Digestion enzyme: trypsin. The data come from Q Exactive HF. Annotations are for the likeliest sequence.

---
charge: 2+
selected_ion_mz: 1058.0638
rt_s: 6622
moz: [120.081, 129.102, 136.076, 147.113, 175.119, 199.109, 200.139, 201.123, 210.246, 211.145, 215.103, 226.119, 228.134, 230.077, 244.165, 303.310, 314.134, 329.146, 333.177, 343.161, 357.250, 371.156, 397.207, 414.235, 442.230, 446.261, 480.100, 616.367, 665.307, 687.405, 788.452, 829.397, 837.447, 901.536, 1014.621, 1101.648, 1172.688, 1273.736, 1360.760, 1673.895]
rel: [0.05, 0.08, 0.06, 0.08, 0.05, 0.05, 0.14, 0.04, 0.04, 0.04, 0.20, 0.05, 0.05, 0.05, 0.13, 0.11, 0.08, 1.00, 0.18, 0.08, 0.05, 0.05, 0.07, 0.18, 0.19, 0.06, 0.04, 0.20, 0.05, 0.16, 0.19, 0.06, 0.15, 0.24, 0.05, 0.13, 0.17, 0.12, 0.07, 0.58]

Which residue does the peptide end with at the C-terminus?
Lysine, i.e. K.

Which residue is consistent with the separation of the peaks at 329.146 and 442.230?
Measured gap 113.084 versus residue mass 113.084: a match to leucine or isoleucine (L/I).

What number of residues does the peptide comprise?
It contains 21 residues.

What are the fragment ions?
y1 +K at 147.113, y3 +GE at 333.177, y4 +L at 446.261, y6 +GL at 616.367, y7 +A at 687.405, y8 +T at 788.452, y9 +L at 901.536, y10 +I at 1014.621, y11 +S at 1101.648, y12 +A at 1172.688, y13 +T at 1273.736, y14 +S at 1360.760, y17 +PTD at 1673.895, y17++ at 837.447, b2 +VD at 215.103, b3 +N at 329.146, b4 +L at 442.230, y1-H2O at 129.102, a4 at 414.235, PT internal at 199.109, NL-CO internal at 200.139, SI internal at 201.123, LP internal at 211.145, NL internal at 228.134, DN internal at 230.077, PTD internal at 314.134, DNL internal at 343.161

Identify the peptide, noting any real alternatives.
{"VDNLPTDSTASILTAGLLGEK": "very strong"}

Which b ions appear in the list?
b2, b3 and b4.

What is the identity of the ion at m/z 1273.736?
The signal at m/z 1273.736 corresponds to y13, namely the last 13 residues (TASILTAGLLGEK), charge 1+.

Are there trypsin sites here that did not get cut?
There are none.

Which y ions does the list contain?
y1, y3, y4, y6, y7, y8, y9, y10, y11, y12, y13, y14 and y17.